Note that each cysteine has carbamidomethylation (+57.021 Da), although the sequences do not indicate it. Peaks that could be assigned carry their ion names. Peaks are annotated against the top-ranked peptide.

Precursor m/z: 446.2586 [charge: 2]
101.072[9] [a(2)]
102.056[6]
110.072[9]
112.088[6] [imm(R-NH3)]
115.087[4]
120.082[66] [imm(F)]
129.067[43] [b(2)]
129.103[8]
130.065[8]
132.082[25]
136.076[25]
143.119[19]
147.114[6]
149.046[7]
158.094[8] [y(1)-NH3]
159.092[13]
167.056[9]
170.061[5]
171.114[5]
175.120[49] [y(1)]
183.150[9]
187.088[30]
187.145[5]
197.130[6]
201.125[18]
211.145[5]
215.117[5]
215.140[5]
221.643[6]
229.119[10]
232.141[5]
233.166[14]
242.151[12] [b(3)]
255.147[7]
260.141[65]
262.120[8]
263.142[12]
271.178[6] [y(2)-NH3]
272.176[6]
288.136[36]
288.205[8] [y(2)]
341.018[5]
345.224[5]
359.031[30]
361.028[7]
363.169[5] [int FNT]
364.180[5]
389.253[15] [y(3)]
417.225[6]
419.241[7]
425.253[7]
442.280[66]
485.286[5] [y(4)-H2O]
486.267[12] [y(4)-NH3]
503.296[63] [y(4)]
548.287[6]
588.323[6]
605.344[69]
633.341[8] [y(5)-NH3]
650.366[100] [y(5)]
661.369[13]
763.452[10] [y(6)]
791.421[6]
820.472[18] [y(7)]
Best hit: AGLFNTLR [0.99]
PTMs: none
Chemical formula: C40H66N12O11
Calculated mass: 890.4974 Da
Bonds covered: 7 of 7
Precursor neutral mass: 890.503 Da
Probably co-isolated: TWYPLGR, 2+, precursor 446.74. Ions: 232.141 is y(2), 288.136 is b(2), 345.224 is y(3), 442.280 is y(4), 605.344 is y(5), 791.421 is y(6)

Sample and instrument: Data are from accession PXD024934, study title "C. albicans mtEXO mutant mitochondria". Sample source (organism): Candida albicans. Sample details: material: isolated mitochondria; extract: FASP trypsin digest. Protease used: trypsin. Acquisition details: instrument LTQ Orbitrap Elite, fragmentation HCD.